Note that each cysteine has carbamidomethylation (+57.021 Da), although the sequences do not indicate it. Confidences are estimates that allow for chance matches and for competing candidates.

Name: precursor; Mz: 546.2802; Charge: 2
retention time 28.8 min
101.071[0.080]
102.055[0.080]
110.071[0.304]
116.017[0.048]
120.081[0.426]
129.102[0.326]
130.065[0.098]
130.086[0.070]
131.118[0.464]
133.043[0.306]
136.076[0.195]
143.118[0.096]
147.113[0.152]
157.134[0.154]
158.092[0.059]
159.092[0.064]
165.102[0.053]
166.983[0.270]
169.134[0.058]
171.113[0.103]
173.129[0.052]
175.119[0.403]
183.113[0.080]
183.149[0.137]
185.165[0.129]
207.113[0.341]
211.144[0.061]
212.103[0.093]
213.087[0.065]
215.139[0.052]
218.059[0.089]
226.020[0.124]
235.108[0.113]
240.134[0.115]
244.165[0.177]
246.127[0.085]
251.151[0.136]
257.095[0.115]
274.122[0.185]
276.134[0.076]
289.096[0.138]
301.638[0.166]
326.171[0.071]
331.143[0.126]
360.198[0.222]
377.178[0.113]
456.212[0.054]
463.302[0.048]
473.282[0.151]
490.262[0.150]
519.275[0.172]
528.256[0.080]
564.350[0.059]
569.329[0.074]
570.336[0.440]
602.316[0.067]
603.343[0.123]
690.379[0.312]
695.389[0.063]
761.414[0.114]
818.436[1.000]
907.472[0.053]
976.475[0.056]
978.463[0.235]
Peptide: LCGASLLSDR - 0.75 / LCGASLISDR - 0.20
Mass alone cannot separate the I and L versions.
Marked peaks for the leading candidate: 175.12 y1 +R, 377.18 y3 +SD, 490.26 y4 +L, 603.34 y5 +L, 690.38 y6 +S, 761.41 y7 +A, 818.44 y8 +G, 978.46 y9 +C, 274.12 b2 +LC, 331.14 b3 +G, 158.09 y1-NH3, 246.13 a2, 289.10 internal-CGA, 133.04 imm. C(cam)

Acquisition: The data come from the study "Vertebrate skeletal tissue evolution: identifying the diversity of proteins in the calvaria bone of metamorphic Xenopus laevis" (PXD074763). The sample was taken from Xenopus laevis. Cleaved with trypsin. Fragmentation by HCD; spectra measured on Q Exactive HF-X.